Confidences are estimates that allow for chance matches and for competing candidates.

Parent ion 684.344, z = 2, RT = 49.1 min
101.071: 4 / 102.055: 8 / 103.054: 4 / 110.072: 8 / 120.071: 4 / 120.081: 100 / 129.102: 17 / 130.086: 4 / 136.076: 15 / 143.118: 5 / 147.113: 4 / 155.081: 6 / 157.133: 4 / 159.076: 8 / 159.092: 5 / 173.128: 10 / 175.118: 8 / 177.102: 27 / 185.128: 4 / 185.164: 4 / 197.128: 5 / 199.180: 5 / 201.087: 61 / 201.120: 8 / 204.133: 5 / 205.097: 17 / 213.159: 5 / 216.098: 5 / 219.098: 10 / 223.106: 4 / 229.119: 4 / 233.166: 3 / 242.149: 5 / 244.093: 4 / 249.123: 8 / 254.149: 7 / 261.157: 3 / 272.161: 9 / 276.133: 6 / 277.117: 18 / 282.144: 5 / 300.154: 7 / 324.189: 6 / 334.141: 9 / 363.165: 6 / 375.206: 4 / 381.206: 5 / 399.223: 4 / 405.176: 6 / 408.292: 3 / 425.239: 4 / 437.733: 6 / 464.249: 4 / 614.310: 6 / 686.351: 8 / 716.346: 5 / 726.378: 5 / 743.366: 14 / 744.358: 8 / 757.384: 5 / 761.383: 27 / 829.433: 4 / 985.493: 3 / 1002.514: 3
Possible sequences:
#1 [Carbamidomethyl]-EIVTNFLAGFEA (prob. 40%)
#2 E[Carbamidomethyl]IVTNFLAGFEA (prob. 30%)
#3 none of these (prob. 30%)
Annotated peaks, assuming the first:
y2: 219.10
b2: 300.15
b3: 399.22
b5: 614.31
b6: 761.38
b9: 1002.51
y2-H2O: 201.09
y4-H2O: 405.18
b2-H2O: 282.14
b3-H2O: 381.21
b6-H2O: 743.37
b6-NH3: 744.36
b9-NH3: 985.49
a1: 159.08
a2: 272.16
LA-CO internal: 157.13
GF-CO internal: 177.10
LA internal: 185.13
IV-CO internal: 185.16
GF internal: 205.10
IV internal: 213.16
TN internal: 216.10
FL-CO internal: 233.17
LAG internal: 242.15
FE-CO internal: 249.12
FL internal: 261.16
AGF internal: 276.13
FE internal: 277.12
GFE internal: 334.14
TNF internal: 363.17
immonium E: 102.06
immonium F: 120.08

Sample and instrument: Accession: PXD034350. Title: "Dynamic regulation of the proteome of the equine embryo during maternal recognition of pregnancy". The sample derives from Equus caballus. Sample conditions: material: embryo (conceptus). Digested with trypsin. Fragmentation by HCD; spectra measured on Q Exactive HF.